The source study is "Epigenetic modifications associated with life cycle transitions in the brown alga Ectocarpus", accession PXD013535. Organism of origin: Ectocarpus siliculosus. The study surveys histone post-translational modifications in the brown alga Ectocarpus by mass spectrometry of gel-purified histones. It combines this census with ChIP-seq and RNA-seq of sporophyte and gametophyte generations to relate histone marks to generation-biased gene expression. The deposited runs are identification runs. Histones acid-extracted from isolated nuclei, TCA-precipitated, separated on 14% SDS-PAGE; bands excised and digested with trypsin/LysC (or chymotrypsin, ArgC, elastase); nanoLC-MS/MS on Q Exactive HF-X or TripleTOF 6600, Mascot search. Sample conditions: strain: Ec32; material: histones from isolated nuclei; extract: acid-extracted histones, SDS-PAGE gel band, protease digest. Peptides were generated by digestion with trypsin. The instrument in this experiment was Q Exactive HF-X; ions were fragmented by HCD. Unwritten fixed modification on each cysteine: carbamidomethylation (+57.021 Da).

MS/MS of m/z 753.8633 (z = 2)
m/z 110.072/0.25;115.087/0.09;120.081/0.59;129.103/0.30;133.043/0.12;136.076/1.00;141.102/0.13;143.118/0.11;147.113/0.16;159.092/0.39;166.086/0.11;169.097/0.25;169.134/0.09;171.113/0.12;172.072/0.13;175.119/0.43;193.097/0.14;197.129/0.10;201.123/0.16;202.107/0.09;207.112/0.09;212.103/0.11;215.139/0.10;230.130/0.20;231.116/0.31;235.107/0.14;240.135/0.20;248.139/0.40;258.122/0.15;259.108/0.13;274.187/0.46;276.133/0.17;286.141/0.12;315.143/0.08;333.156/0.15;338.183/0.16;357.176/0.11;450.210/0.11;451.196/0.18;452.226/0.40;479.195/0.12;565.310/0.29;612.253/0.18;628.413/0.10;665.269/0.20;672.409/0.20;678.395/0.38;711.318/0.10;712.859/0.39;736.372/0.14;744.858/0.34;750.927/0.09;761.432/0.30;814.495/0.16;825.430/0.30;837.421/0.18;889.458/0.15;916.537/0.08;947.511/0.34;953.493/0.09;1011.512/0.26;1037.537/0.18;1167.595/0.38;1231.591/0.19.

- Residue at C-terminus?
  Arginine (R).

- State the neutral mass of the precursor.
  Multiplying (m/z − 1.00728) by 2 gives a neutral mass of 1505.712 Da.

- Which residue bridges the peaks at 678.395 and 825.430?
  Subtraction gives 147.035, which matches the residue mass of methionine (M) with oxidation (147.035).

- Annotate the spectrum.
  y1 +R = 175.119, y2 +Y = 338.183, y3 +N = 452.226, y4 +I = 565.310, y5 +L = 678.395, y6 +M(ox) = 825.430, y7 +W = 1011.512, y9 +GY = 1231.591, b2 +QF = 276.133, b3 +G = 333.156, y6-CH4SO = 761.432, y7-CH4SO = 947.511, y9-CH4SO = 1167.595, b2-H2O = 258.122, b2-NH3 = 259.108, b3-H2O = 315.143, b4-NH3 = 479.195, b5-NH3 = 665.269, a2 = 248.139, precursor-H2O++ = 744.858, immonium F = 120.081, immonium Y = 136.076, immonium W = 159.092

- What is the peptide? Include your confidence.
  #1 QFGYWM(ox)LINYR: secure

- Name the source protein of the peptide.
  GDP-mannose 4,6-dehydratase (Esi_0031_0033, D8LKT9), residues 172 to 182; the same sequence is also encoded elsewhere (other genes: 1).

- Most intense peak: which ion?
  The peak at m/z 136.076 belongs to immonium Y, i.e. the immonium ion of tyrosine.

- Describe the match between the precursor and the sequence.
  Expected m/z 753.8636; deviation -0.3 ppm.

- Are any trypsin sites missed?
  None present.